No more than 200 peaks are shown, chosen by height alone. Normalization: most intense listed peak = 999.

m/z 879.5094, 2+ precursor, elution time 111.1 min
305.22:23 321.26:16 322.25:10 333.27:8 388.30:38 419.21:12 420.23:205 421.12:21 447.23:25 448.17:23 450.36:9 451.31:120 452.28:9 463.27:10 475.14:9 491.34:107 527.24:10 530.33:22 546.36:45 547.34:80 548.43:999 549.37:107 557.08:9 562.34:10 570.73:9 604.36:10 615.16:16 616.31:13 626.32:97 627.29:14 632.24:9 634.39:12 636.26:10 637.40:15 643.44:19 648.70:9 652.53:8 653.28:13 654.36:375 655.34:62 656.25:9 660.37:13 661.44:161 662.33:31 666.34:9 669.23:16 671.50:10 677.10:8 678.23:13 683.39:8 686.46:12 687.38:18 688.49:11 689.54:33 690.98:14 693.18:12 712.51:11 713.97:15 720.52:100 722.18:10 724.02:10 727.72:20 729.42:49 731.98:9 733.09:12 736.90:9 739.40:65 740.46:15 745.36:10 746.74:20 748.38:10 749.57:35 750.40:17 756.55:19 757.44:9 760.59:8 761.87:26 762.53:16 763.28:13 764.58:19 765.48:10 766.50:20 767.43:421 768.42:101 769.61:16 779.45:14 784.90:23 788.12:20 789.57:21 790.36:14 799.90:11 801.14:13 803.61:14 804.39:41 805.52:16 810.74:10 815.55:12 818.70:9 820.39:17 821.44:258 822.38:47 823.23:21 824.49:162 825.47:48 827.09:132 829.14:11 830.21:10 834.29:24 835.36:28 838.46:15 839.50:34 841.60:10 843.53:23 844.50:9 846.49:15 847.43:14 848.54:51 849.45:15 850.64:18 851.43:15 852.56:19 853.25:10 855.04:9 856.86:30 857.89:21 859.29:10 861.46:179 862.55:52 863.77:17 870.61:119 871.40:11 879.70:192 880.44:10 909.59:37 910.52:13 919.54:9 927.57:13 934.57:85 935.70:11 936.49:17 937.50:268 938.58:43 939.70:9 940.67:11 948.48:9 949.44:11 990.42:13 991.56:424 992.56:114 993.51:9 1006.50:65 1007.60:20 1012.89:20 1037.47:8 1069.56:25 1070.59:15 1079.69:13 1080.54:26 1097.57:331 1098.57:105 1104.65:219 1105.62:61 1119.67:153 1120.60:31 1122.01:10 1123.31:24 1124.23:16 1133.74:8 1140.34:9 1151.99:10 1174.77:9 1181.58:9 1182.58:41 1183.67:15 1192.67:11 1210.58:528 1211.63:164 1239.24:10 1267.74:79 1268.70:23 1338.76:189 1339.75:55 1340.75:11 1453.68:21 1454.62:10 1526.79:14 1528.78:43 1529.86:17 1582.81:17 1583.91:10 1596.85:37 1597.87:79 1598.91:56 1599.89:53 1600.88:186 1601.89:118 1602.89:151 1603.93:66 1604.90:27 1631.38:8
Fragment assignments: 451.31 (y1 +K[TMTpro]) | 548.43 (y2 +P) | 661.44 (y3 +L) | 821.44 (y4 +C[Carbamidomethyl]) | 934.57 (y5 +L) | 991.56 (y6 +G) | 1104.65 (y7 +I) | 1267.74 (y8 +Y) | 1338.76 (y9 +A) | 420.23 (b1 +[TMTpro]-D) | 491.34 (b2 +A) | 654.36 (b3 +Y) | 767.43 (b4 +I) | 824.49 (b5 +G) | 937.50 (b6 +L) | 1097.57 (b7 +C[Carbamidomethyl]) | 1210.58 (b8 +L) | 530.33 (y2-H2O) | 804.39 (y4-NH3) | 626.32 (a3) | 739.40 (a4) | 909.59 (a6) | 1069.56 (a7) | 870.61 (precursor-H2O²⁺) | 421.12 (b1 iso1) | 452.28 (y1 iso1) | 549.37 (y2 iso1) | 655.34 (b3 iso1) | 662.33 (y3 iso1) | 768.42 (b4 iso1) | 805.52 (y4-NH3 iso1) | 822.38 (y4 iso1) | 825.47 (b5 iso1) | 935.70 (y5 iso1) | 938.58 (b6 iso1) | 992.56 (y6 iso1) | 1098.57 (b7 iso1) | 1105.62 (y7 iso1) | 1211.63 (b8 iso1) | 1268.70 (y8 iso1) | 1339.75 (y9 iso1)
Leading candidate: [TMTpro]-DAYIGLC[Carbamidomethyl]LPK[TMTpro]
How sure: very strong
Modified residues: a TMTpro tag on the N-terminus, carbamidomethylation on C7 and a TMTpro tag on K10 | Precursor mass error: -0.0 ppm | Backbone bonds with an ion: 9 of 9 | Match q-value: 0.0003 | Order not fixed by the main ion series: none

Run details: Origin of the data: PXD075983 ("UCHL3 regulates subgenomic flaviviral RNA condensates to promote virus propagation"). Organism(s): Homo sapiens. Recorded for this sample: strain: HEK293; material: streptavidin pulldown of cell lysate; extract: biotinylated proteins (BASU proximity labelling, streptavidin enrichment); mixed conditions: ZIKV sfRNA-BoxB or control RNA motif, Zika virus or mock infection. Digestion enzyme: trypsin. Fragmentation was carried out by CID, with Q Exactive HF as the instrument. Low-resolution MS/MS; allow 0.5 m/z on fragment masses.